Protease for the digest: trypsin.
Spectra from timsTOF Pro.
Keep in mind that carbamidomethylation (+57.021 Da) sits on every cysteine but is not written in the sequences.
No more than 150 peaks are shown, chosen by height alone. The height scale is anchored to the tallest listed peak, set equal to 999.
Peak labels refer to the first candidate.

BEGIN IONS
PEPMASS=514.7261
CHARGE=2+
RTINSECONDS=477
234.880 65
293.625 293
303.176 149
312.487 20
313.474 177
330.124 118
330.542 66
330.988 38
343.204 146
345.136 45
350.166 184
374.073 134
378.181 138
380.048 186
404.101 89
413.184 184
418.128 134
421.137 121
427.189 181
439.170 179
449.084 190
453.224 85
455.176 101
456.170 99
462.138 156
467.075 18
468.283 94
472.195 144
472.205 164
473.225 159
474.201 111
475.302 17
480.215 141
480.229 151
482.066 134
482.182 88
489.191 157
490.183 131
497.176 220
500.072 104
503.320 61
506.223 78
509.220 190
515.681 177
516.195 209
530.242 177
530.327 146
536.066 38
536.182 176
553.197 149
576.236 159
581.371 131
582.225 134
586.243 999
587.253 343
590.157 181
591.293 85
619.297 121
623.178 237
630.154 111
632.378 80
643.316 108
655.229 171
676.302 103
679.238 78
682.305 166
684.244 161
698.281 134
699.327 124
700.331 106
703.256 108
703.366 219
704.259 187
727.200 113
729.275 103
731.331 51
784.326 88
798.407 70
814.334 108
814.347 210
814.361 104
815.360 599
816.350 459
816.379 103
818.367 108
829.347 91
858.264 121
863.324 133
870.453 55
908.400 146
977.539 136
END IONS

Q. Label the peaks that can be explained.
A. 472.205 -> y3, 586.243 -> y4, 293.625 -> y4 2+, 699.327 -> y5, 350.166 -> y5 2+, 814.361 -> y6, 330.124 -> b3, 455.176 -> y3-NH3, 682.305 -> y5-NH3, 676.302 -> b6-H2O, 700.331 -> y5 M+1

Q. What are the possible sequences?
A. DVDLNHCR, probability 0.95